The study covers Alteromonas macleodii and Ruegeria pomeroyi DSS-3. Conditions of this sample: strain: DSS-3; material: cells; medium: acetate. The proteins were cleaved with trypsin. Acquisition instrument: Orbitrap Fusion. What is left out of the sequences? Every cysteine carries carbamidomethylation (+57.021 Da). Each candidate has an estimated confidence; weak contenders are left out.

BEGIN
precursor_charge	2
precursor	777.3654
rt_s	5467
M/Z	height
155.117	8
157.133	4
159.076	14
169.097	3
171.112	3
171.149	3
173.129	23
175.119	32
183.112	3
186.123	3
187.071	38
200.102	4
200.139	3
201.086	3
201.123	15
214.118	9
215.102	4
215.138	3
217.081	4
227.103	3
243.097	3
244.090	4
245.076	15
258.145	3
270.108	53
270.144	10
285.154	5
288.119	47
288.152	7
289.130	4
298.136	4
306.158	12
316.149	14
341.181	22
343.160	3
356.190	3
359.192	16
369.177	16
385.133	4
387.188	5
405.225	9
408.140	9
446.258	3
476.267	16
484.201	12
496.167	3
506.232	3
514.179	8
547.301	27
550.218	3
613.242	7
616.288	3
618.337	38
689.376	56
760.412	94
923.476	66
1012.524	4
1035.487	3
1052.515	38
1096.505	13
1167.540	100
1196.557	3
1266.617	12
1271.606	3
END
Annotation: y1+ (175.12), y2+ (306.16), y3+ (405.23), y4+ (476.27), y5+ (547.30), y6+ (618.34), y7+ (689.38), y8+ (760.41), y9+ (923.48), y10+ (1052.52), y11+ (1167.54), y12+ (1266.62), b2+ (187.07), b3+ (288.12), b4+ (387.19), y2-NH3+ (289.13), y10-NH3+ (1035.49), b3-H2O+ (270.11), b4-H2O+ (369.18), b5-H2O+ (484.20), b6-H2O+ (613.24), a2+ (159.08), a4+ (359.19), internal AV (171.11), internal TV-CO (173.13), internal TV-H2O (183.11), internal TV (201.12), internal AAA (214.12), internal VD (215.10), internal DE-CO (217.08), internal DE (245.08), internal AAAA (285.15), internal TVD (316.15), internal DEY (408.14)
Best candidate: GETVDEYAAAAAVMR
Est. probability: 99%
Elemental formula: C65H104N18O24S
Calculated monoisotopic mass: 1552.7192 Da
Mass error: -1.9 ppm
Explained intensity: 85%
Backbone bonds with an ion: 13 of 14
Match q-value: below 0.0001
Order not fixed by the main ion series: G1-E2